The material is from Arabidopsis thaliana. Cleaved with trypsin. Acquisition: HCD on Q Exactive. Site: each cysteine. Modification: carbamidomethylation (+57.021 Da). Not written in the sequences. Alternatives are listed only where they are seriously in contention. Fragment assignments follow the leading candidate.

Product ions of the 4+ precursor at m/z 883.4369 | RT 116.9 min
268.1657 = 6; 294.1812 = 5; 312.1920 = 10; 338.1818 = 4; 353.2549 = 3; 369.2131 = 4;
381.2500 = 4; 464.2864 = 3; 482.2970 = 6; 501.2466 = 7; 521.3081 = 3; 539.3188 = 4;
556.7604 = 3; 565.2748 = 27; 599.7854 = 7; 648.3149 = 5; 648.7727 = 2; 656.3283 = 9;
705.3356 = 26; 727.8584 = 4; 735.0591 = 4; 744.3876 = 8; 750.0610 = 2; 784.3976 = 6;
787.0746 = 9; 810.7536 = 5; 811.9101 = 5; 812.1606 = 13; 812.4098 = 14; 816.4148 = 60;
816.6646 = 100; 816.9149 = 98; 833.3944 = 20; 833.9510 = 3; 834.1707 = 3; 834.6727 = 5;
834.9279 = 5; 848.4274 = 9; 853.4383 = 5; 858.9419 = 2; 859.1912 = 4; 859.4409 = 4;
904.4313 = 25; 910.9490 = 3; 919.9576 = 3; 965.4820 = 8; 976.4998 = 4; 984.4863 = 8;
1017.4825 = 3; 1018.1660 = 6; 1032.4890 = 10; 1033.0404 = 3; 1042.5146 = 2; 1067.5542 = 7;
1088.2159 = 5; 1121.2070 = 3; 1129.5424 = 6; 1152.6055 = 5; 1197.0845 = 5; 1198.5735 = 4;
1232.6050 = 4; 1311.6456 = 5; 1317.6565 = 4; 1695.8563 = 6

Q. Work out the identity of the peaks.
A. [(338.1818, "y2"), (501.2466, "y3"), (648.3149, "y4"), (705.3356, "y5"), (833.3944, "y6"), (904.4313, "y7"), (1032.4890, "y8"), (1129.5424, "y9"), (565.2748, "y9++"), (648.7727, "y10++"), (268.1657, "b3"), (381.2500, "b4"), (482.2970, "b5"), (539.3188, "b6"), (556.7604, "y9-NH3++"), (1198.5735, "y10-H3PO4"), (599.7854, "y10-H3PO4++"), (1311.6456, "y11-H3PO4"), (656.3283, "y11-H3PO4++"), (1695.8563, "y15-H3PO4"), (848.4274, "y15-H3PO4++"), (1197.0845, "y22-H3PO4++"), (1232.6050, "y23-H3PO4++"), (1317.6565, "y25-H3PO4++"), (464.2864, "b5-H2O"), (521.3081, "b6-H2O"), (1152.6055, "b24-H3PO4++"), (353.2549, "a4"), (858.9419, "parent-H3PO4++++"), (294.1812, "int(PLT-H2O)"), (312.1920, "int(PLT)"), (369.2131, "int(PLTG)"), (859.1912, "parent-H3PO4++++ iso1"), (859.4409, "parent-H3PO4++++ iso2")]

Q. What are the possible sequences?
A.
#1 VAPLTGPYGLAGDFAGHLPSSILS[+79.9663]PQAQGFYYR (99%)

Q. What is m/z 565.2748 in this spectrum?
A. The peak at m/z 565.2748 is assigned to y9++, which represents the last 9 residues (PQAQGFYYR), charge 2+.

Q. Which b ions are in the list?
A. b3, b4, b5 and b6.